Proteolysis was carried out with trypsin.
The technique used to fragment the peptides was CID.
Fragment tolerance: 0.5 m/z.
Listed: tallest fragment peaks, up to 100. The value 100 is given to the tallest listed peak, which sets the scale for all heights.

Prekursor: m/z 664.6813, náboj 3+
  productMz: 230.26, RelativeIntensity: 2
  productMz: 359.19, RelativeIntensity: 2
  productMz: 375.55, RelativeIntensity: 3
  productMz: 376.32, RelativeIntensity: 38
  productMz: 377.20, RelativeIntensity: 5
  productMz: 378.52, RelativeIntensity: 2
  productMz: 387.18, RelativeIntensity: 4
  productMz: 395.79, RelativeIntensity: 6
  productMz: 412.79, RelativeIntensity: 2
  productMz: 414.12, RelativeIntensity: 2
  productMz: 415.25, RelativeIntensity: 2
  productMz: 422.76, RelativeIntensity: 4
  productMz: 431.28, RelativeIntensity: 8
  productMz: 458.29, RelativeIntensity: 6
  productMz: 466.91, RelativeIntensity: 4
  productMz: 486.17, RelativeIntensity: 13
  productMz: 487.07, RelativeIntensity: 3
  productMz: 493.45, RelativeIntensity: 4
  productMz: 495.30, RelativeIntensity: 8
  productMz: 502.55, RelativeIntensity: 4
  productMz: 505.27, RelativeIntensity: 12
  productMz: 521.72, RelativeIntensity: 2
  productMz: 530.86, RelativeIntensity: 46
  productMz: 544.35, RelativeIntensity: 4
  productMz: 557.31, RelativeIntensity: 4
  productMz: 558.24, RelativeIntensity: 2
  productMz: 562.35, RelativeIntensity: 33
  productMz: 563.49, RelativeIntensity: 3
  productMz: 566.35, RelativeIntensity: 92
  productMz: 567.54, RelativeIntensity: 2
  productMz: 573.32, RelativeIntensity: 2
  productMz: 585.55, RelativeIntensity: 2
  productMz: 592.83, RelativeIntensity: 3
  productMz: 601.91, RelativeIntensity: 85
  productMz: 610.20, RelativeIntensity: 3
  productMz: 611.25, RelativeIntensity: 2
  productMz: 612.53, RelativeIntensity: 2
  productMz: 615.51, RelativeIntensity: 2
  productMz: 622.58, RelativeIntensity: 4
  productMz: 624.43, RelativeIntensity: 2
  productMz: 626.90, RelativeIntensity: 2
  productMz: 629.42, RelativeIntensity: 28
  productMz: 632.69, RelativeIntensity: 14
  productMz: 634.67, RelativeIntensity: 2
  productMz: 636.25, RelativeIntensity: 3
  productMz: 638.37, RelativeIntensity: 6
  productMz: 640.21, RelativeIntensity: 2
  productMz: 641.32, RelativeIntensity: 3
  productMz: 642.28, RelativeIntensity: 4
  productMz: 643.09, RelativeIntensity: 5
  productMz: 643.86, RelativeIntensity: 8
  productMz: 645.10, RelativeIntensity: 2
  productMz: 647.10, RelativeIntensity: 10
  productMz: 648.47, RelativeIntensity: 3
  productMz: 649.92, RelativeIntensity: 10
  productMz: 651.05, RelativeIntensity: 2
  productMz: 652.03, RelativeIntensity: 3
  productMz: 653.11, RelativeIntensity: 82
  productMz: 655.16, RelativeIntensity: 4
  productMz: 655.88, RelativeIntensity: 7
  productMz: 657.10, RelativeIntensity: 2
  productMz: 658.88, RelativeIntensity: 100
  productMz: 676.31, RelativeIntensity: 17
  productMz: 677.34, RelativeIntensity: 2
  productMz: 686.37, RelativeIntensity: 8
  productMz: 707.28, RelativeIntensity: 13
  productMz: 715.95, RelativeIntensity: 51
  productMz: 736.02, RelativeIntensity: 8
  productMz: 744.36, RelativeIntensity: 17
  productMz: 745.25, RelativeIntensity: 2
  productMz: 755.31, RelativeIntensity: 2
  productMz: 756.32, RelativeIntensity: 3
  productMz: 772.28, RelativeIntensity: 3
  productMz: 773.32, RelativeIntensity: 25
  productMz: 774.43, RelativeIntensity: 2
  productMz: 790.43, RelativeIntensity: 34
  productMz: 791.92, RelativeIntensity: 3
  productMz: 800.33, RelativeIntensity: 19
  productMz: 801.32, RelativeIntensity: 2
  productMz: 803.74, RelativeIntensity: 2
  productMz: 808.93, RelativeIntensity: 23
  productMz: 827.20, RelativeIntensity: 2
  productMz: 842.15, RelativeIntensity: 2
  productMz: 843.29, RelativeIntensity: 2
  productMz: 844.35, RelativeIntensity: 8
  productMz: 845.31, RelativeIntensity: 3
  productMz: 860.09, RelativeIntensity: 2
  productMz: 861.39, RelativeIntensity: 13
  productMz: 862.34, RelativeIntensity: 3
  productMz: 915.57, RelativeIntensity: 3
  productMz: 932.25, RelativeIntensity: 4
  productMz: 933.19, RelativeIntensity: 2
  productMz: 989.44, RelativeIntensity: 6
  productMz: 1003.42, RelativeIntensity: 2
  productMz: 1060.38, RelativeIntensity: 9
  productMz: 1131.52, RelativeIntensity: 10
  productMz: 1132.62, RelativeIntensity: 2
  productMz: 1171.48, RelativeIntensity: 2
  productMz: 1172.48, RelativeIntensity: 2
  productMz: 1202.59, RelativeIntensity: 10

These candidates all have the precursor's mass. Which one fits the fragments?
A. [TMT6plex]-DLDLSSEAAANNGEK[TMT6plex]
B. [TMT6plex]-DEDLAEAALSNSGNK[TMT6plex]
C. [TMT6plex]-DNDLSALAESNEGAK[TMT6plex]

[TMT6plex]-DLDLSSEAAANNGEK[TMT6plex], option A. Match counts for b and y ions: 23 for A, 4 for B and 5 for C.

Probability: 99%
Marked peaks: y1+ (376.32) | y1+ iso1 (377.20) | y6++ (431.28) | b2+ (458.29) | y7++ (466.91) | b7-H2O++ (486.17) | b7++ (495.30) | y2+ (505.27) | b8++ (530.86) | y3-H2O+ (544.35) | y3+ (562.35) | y3+ iso1 (563.49) | b9++ (566.35) | b10++ (601.91) | y10++ (610.20) | b11-H2O++ (649.92) | y4+ (676.31) | y4+ iso1 (677.34) | b4+ (686.37) | b12-H2O++ or b12-NH3++ (707.28) | b12++ (715.95) | b13++ (744.36) | b5+ or y5-NH3+ (773.32) | y5+ (790.43) | b14-H2O++ or b14-NH3++ (800.33) | b14++ (808.93) | y6-NH3+ (844.35) | y6-NH3+ iso1 (845.31) | y6+ (861.39) | y6+ iso1 (862.34) | b7+ (989.44) | b8+ (1060.38) | b9+ (1131.52) | b10+ (1202.59)